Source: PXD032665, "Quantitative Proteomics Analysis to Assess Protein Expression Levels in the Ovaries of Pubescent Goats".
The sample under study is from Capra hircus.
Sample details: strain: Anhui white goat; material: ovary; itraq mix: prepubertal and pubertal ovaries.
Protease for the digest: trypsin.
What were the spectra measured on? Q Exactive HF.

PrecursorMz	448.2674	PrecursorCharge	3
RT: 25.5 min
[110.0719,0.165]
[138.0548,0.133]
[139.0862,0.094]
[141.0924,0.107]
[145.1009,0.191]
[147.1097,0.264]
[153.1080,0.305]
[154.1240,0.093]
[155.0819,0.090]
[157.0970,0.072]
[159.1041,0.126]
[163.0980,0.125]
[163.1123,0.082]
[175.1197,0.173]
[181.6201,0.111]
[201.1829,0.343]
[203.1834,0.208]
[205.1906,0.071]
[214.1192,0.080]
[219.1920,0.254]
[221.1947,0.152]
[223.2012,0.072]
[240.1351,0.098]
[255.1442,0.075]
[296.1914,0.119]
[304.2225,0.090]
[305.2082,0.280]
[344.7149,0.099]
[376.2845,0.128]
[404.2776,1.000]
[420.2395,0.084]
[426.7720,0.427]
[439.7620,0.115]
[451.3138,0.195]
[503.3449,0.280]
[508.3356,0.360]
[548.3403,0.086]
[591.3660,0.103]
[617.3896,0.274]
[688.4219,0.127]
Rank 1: [iTRAQ8plex]-VVNAM[Oxidation]GK[iTRAQ8plex]
Match probability: 99%
PTMs: an iTRAQ 8-plex tag on the N-terminus, oxidation on M5 and an iTRAQ 8-plex tag on K7
Mass error: -7.1 ppm
Share of listed intensity explained: 36%
Bond coverage: 6 of 6
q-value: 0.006
Order not fixed by the main ion series: none
Labelled peaks:
305.21,tag ion
376.28,a1
404.28,b1
451.31,y1
503.34,b2
508.34,y2
617.39,b3
688.42,b4